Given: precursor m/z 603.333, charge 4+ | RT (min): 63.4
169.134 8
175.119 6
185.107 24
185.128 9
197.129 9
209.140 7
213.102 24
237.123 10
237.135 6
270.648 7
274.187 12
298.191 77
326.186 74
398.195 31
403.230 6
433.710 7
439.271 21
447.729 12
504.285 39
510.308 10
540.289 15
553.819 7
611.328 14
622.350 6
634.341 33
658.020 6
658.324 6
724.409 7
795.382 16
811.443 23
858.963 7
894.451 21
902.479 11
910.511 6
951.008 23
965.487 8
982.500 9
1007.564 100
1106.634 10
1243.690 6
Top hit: [+26.0157]-LWLAPSC[+57.0215]SLLHVPVSLAHEVR (prob. 0.85); alternatively anything else (prob. 0.15)
Mods: an acetaldehyde adduct on the N-terminus and carbamidomethylation on C7
Calculated monoisotopic mass: 2409.2991 Da
Share of listed intensity explained: 78%
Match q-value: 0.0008
Organism: Cupriavidus necator
Measured neutral mass: 2409.303 Da
Stretches of unproven order: L1-W2, C7-L10
Peak identities: [(169.13, "VP-CO internal"), (175.12, "y1"), (185.13, "LA internal"), (197.13, "VP internal"), (209.14, "HV-CO internal"), (237.14, "HV internal"), (270.65, "y4^2"), (274.19, "y2"), (298.19, "a2"), (326.19, "b2"), (403.23, "y3"), (439.27, "b3"), (504.29, "y9^2"), (510.31, "b4"), (540.29, "y4"), (553.82, "y10^2"), (611.33, "y5"), (622.35, "y11^2"), (634.34, "y17^3"), (658.02, "y18^3"), (658.32, "PSC[+57.0215]SLL internal"), (724.41, "y6"), (811.44, "y7"), (858.96, "y15^2"), (902.48, "y16^2"), (910.51, "y8"), (951.01, "y17^2"), (1007.56, "y9"), (1106.63, "y10"), (1243.69, "y11")]

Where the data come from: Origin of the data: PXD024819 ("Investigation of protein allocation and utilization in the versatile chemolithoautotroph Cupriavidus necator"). The biological material was derived from Cupriavidus necator H16. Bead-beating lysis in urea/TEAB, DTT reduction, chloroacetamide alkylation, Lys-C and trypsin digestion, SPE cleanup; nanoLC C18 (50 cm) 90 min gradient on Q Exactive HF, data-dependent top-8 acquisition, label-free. Sample details: strain: H16 (DSM 428); genome: GCA_000009285.2; material: whole cells; setting: chemostat steady state; medium: minimal medium, ammonium limitation (fructose carbon source); dilution rate: 0.25 per hour. Cleaved with trypsin. The instrument was Q Exactive HF, and the fragmentation method was HCD.